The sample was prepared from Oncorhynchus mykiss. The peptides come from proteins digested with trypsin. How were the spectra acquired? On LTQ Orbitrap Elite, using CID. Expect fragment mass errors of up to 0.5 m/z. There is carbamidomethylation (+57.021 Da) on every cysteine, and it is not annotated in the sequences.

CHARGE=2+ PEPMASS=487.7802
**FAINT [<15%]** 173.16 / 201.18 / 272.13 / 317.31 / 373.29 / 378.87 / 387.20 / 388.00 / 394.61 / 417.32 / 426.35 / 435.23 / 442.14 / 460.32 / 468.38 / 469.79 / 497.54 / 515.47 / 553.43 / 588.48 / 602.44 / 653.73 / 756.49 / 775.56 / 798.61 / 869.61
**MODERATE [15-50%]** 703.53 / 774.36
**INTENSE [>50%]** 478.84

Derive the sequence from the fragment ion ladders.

Since the precursor at m/z 487.7802 has charge 2+, its neutral mass is 973.546 Da.

y series, reading in from the C-terminus, initial value water plus a proton (19.018):
y? 387.20: +368.18 = an unresolved gap
y? 515.47: +128.27 = K/Q
y? 602.44: +86.97 = S
y? 703.53: +101.09 = T
y? 774.36: +70.83 = A
MH+ exceeds the last y ion by 200.19, corresponding to a gap that could be A + E, or L/I + S, or T + V

b-ion series, N-terminus onward, starting at 1.007 (a proton):
b2 201.18: +200.17 = a gap that could be A + E, or L/I + S, or T + V
b4 373.29: +172.11 = a gap that could be A + T, or D + G
b5 460.32: +87.03 = S
b6 588.48: +128.16 = K/Q
b8 798.61: +210.13 = a gap that could be L/I + P
b9 869.61: +71.00 = A
From the last b ion up to MH+ less water: 86.93 = S

Together the steps give (200.17 Da)ATS(K/Q)(210.13 Da)AS, with each open stretch written as its mass.

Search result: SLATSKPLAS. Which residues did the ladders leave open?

Gap 200.17 -> SL (200.116)
Gap 210.13 -> PL (210.137)
Peptide mass: 973.544 Da (calculated).

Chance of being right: 0.99
Annotated peaks:
- 478.84: parent-H2O++
- 774.36: y(8)
- 703.53: y(7)
- 201.18: b(2)
- 602.44: y(6)
- 869.61: b(9)
- 173.16: a(2)
- 373.29: b(4)
- 515.47: y(5)
- 442.14: b(5)-H2O
- 387.20: y(4)
- 378.87: y(8)-H2O++
- 460.32: b(5)
- 798.61: b(8)
- 775.56: y(8) 13C
- 588.48: b(6)